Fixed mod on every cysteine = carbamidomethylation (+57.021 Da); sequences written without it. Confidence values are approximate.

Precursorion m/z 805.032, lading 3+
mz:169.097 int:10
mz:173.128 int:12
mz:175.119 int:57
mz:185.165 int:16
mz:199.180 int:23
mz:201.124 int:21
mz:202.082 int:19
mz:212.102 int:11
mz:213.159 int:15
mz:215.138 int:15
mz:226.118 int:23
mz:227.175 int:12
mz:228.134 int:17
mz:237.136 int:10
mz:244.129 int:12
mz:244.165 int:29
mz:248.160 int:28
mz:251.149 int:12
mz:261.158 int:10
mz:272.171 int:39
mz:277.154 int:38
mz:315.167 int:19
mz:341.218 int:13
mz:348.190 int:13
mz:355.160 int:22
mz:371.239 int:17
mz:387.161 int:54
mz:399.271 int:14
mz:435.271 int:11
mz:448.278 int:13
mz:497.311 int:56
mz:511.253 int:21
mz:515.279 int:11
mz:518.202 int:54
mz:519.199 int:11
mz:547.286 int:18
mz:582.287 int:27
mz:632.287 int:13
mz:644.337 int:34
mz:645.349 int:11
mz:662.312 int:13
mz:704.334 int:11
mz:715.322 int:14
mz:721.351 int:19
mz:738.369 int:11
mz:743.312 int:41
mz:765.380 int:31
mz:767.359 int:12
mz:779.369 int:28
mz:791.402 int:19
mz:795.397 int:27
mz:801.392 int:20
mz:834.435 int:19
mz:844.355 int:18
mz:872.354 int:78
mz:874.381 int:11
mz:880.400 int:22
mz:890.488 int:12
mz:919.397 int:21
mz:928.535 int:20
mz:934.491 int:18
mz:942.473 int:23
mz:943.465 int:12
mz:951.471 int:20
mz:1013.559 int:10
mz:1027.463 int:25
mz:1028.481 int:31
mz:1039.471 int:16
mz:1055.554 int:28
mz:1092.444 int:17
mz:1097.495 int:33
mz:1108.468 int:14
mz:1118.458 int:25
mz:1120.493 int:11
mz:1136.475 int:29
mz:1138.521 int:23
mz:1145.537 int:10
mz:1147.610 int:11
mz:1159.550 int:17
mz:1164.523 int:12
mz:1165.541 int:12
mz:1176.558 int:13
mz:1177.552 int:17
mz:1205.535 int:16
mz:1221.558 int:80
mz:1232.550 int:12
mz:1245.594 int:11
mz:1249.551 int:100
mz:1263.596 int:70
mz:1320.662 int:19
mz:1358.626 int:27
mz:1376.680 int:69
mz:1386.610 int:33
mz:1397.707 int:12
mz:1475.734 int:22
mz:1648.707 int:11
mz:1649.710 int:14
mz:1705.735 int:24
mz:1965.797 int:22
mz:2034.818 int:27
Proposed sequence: RDDMPQEYTLHFN[Deamidated]GMESLTK
Estimated confidence: 99%
Chemical formula: C103H157N27O36S2
Calculated mass: 2412.0726 Da
Cleavages seen: 12 of 19
Order not fixed by the main ion series: R1-D3, P5-Q6, Y8-T9, M15-E16, S17-L18, T19-K20
Peak assignments: 1249.551 [b10]; 1221.558 [a10]; 872.354 [b7]; 518.202 [b4]; 387.161 [b3]; 743.312 [b6]; 1386.610 [b11]; 765.380 [y7]; 1136.475 [b9]; 248.160 [y2]; 2034.818 [b17-H2O]; 1118.458 [b9-H2O]; 1027.463 [y9]; 1705.735 [b14]; 1965.797 [b16]; 880.400 [y8]; 355.160 [int. PQE]; 844.355 [b14-H2O++]; 1108.468 [a9]; 715.322 [a6]; 1649.710 [b13 13C]; 448.278 [y4]; 1164.523 [y10]; 1648.707 [b13]

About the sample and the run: Biological source: Schistosoma mansoni. The sample: material: male head; time: adult, 45 days after mouse infection; sex: male. The sample was digested using trypsin.